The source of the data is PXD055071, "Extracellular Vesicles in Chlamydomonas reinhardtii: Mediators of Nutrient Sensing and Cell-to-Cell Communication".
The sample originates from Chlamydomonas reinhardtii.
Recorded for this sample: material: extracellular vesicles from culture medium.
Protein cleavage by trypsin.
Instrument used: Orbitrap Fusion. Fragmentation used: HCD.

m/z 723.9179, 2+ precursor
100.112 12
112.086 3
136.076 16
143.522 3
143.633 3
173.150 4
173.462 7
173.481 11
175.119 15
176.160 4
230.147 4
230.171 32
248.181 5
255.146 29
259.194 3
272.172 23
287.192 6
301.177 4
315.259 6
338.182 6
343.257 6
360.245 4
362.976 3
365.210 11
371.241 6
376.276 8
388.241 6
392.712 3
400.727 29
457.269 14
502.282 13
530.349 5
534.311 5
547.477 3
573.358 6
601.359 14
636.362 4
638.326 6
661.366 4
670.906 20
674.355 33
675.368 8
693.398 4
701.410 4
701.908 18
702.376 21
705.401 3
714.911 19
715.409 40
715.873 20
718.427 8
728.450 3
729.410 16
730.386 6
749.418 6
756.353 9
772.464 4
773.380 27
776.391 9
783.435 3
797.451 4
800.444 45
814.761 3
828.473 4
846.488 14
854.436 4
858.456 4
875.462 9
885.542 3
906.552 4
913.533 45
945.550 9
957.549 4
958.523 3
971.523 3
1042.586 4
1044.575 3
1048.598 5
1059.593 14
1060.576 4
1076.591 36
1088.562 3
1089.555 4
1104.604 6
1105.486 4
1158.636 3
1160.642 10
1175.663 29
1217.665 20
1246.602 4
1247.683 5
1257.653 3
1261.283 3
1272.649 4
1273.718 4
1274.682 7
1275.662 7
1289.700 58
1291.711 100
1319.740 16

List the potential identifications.
1) (+229.16)-GTNVQALYVPR - firm, 99%

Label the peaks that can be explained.
175.12 -> y1 | 272.17 -> y2 | 371.24 -> y3 | 534.31 -> y4 | 718.43 -> y6 | 846.49 -> y7 | 945.55 -> y8 | 1059.59 -> y9 | 1160.64 -> y10 | 287.19 -> b1 | 388.24 -> b2 | 502.28 -> b3 | 601.36 -> b4 | 729.41 -> b5 | 800.44 -> b6 | 913.53 -> b7 | 1076.59 -> b8 | 1175.66 -> b9 | 255.15 -> y2-17 | 701.41 -> y6-17 | 1158.64 -> b9-17 | 259.19 -> a1 | 360.25 -> a2 | 573.36 -> a4 | 885.54 -> a7 | 1048.60 -> a8 | 714.91 -> parent-18^2 | 715.41 -> parent-17^2 | 112.09 -> imm(R-17) | 136.08 -> imm(Y) | 230.17 -> intact tag